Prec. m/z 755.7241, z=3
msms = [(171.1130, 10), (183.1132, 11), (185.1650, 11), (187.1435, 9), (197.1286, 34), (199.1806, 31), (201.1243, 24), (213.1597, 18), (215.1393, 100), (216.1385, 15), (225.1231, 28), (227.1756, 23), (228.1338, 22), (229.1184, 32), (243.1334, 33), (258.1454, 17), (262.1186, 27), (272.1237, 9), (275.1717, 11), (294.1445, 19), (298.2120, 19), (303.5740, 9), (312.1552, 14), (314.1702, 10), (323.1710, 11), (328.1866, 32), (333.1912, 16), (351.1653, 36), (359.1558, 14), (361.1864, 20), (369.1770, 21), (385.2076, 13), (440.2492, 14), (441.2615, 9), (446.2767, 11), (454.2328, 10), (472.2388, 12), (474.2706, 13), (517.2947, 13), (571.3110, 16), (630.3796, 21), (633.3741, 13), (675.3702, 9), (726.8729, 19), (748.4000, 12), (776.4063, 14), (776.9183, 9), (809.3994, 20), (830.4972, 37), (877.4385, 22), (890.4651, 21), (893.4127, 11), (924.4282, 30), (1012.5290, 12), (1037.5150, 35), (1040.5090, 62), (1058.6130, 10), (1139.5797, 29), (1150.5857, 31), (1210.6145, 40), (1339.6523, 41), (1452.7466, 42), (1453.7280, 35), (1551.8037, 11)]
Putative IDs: {"ELSGVDLVIEAVYEDMNLKK": 0.99}
PTMs: none | Elemental formula: C100H165N23O34S | Intensity explained: 45% | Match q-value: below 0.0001 | From protein: Peroxisomal bifunctional enzyme (EHHADH, A0AAA9SND8) | Location: 371-390 | Precursor neutral mass: 2264.150 Da
Matched peaks: {"633.37": "y5", "748.40": "y6", "877.44": "y7", "1040.51": "y8", "1139.58": "y9", "1210.61": "y10", "1339.65": "y11", "1452.75": "y12", "726.87": "y12^2+", "1551.80": "y13", "776.41": "y13^2+", "890.47": "y15^2+", "243.13": "b2", "225.12": "b2-18", "312.16": "b3-18", "369.18": "b4-18", "215.14": "a2", "258.15": "internal LSG", "272.12": "internal GVD", "314.17": "internal IEA", "328.19": "internal VDL", "359.16": "internal SGVD", "385.21": "internal GVDL"}
Looks chimeric with: GGFVLLDGETFEVK [z=2] - b3 262.12, b4 361.19, b5 474.27, y7 809.40, y8 924.43, y9 1037.52

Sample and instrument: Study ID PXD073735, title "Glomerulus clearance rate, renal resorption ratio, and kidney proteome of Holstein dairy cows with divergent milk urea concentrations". Sample origin: Bos taurus. Sample conditions: strain: German Holstein; material: kidney cortex and medulla; medium: total mixed ration, 15% crude protein. Digestion: trypsin. Run on Q Exactive HF.